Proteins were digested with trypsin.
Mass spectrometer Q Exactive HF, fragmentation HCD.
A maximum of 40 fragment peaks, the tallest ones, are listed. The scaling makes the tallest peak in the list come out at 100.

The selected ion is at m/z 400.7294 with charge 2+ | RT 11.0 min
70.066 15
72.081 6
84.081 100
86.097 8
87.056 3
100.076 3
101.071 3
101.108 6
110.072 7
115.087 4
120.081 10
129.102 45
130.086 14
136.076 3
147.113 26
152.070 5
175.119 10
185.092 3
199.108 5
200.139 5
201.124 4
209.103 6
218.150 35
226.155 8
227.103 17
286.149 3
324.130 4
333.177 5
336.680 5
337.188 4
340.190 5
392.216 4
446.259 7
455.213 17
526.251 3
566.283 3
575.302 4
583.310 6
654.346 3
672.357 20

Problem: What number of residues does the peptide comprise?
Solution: The peptide has 7 residues.

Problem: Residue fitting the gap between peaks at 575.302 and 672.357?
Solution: It works out to 97.055, which fits proline (P) (residue mass 97.053).

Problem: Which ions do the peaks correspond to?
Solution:
147.113	y1 +K
218.150	y2 +A
575.302	y5 +DEI
672.357	y6 +P
336.680	y6++
226.155	b2 +KP
583.310	b5 +DEI
654.346	b6 +A
129.102	y1-H2O
130.086	y1-NH3
200.139	y2-H2O
201.124	y2-NH3
227.103	b4-NH3++
566.283	b5-NH3
101.108	a1
392.216	precursor-NH3++
455.213	int(PDEI)
526.251	int(PDEIA)
70.066	P immonium
84.081	K-NH3 immonium
86.097	L/I immonium

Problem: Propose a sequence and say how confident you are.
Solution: KPDEIAK (highly likely, 90%) or KPDELAK (less likely, 5%)
Mass alone cannot separate the I and L versions.

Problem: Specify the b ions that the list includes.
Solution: b2, b5 and b6.

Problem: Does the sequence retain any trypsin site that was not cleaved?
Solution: It has none.

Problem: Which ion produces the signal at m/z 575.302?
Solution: The ion at m/z 575.302 is y5, corresponding to the last 5 residues (DEIAK), charge 1+.